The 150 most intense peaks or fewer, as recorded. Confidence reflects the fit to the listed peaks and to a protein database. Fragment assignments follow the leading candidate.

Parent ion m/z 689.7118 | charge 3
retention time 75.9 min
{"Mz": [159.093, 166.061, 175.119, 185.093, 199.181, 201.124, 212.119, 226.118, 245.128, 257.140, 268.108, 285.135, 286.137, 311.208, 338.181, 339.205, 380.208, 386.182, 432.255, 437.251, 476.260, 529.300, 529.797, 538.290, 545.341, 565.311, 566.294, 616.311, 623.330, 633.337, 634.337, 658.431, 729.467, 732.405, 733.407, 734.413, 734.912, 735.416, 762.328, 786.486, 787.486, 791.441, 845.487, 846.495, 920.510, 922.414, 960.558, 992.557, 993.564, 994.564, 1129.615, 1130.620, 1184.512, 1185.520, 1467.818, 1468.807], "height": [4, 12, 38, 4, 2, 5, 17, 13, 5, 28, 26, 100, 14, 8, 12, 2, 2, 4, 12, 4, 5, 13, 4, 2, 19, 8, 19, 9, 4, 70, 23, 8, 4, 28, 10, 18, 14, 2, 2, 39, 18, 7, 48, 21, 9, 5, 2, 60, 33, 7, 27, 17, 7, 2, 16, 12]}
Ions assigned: 175.119 -> y1 +R, 633.337 -> y5, 732.405 -> y6 +V, 845.487 -> y7 +L, 992.557 -> y8 +F, 1129.615 -> y9 +H, 565.311 -> y9++, 1467.818 -> y13, 734.413 -> y13++, 285.135 -> b2 +FH, 386.182 -> b3 +T, 538.290 -> b10++, 616.311 -> y5-NH3, 920.510 -> b9-H2O, 257.140 -> a2, 226.118 -> PAG internal, 245.128 -> PF internal, 339.205 -> LPAG internal, 476.260 -> PAGIH internal, 623.330 -> PAGIHF internal, 286.137 -> b2 isotope, 634.337 -> y5 isotope, 733.407 -> y6 isotope, 734.912 -> y13++ isotope, 735.416 -> y13++ 2nd isotope, 846.495 -> y7 isotope, 993.564 -> y8 isotope, 994.564 -> y8 2nd isotope, 1130.620 -> y9 isotope
Best candidate: FHTTLPAGIHFLVPFVDR
Match probability: 99%
Other contenders: nothing close
Modifications: none; Chemical formula: C100H147N25O23; Calculated monoisotopic mass: 2066.1102 Da; Matched intensity: 70%; Bond coverage: 9 of 17; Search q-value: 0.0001; Measured neutral mass: 2066.114 Da
Likely co-fragmented peptide: SIHVEPSDGFDVGAILSVAR [z=3] - 201.124 -> b2, 338.181 -> b3, 432.255 -> y4, 437.251 -> b4, 545.341 -> y5, 566.294 -> b5, 729.467 -> y7, 786.486 -> y8

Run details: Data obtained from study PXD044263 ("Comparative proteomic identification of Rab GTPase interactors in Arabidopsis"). Source organism: Arabidopsis thaliana. Sample conditions: strain: Col-0; material: roots; treatment: naphthyl acetic acid; dose: 5 µM; time: 3 days after treatment (17 days growth); medium: 0.3x Murashige and Skoog, 1% sucrose, liquid; extract: anti-GFP co-immunoprecipitation of crosslinked microsomes. Proteolysis was carried out with trypsin. The measurements were made on Q Exactive.